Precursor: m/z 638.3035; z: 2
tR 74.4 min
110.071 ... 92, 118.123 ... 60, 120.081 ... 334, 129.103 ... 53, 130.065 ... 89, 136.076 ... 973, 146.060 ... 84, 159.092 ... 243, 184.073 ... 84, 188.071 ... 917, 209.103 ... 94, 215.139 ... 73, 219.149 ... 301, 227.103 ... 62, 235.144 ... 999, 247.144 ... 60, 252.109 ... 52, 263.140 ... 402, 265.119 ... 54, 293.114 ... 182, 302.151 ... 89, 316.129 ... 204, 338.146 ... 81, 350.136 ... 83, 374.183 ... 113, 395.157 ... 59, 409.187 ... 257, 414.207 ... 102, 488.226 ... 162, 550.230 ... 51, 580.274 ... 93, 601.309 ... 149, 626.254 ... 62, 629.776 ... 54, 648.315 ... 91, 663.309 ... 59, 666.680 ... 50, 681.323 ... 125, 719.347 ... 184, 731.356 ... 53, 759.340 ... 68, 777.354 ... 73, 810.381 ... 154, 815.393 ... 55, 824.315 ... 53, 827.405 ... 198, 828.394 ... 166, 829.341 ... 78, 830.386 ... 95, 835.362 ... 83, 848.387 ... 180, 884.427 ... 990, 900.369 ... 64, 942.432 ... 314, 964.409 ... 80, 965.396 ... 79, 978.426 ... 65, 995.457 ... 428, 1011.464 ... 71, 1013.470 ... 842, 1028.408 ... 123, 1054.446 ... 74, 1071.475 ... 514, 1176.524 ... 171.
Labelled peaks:
ion	m/z
y3	374.183
y4	488.226
y5	601.309
y7	827.405
y7++	414.207
y8	884.427
y9	1013.470
y10	1176.524
b2	263.140
y7-NH3	810.381
y9-H2O	995.457
a2	235.144
internal HA	209.103
internal PE	227.103
internal NH	252.109
internal YE-CO	265.119
internal YE	293.114
internal YEG	350.136
H immonium	110.071
F immonium	120.081
Y immonium	136.076
ID: VYEGPELNHAF - 0.99
PTMs: none; Chemical formula: C59H82N14O18; Mass error: -0.6 ppm; Explained intensity: 54%; Bond coverage: 7 of 10; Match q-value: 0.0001; Species: Homo sapiens; Order not shown by the fragments: P5-E6, H9-F11

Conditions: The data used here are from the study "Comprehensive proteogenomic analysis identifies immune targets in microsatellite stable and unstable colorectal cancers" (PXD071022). The sample analysed here came from Homo sapiens. The samples were not digested with a protease. The data come from Orbitrap Ascend.